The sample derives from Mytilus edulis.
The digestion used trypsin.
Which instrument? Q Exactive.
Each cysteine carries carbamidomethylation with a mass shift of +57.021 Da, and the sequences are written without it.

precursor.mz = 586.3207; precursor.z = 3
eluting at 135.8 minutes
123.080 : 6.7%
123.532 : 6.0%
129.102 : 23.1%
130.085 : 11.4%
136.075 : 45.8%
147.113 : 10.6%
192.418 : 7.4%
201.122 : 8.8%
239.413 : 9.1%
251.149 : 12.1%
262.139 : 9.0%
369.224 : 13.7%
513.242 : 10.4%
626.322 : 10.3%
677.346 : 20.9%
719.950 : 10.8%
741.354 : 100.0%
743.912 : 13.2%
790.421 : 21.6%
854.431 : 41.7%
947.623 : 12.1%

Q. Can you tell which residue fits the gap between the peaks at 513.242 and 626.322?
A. Here the gap is 113.080, a match for leucine or isoleucine (L/I) with its residue mass of 113.084.

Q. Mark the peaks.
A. 129.102 -> y1-H2O, 130.085 -> y1-NH3, 147.113 -> y1, 251.149 -> b2, 262.139 -> y2, 513.242 -> b4, 626.322 -> b5, 677.346 -> y6, 741.354 -> b6, 790.421 -> y7, 854.431 -> b7

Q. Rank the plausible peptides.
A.
#1 HLDFLDILLTAKDDK | 99%

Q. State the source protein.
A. CYP4B1 (MEDL_25136, A0A8S3RXD2), residues 280 to 294 (not unique: other genes encoding it, 2).

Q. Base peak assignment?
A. What appears at m/z 741.354 is b6, namely the first 6 residues (HLDFLD), charge 1+.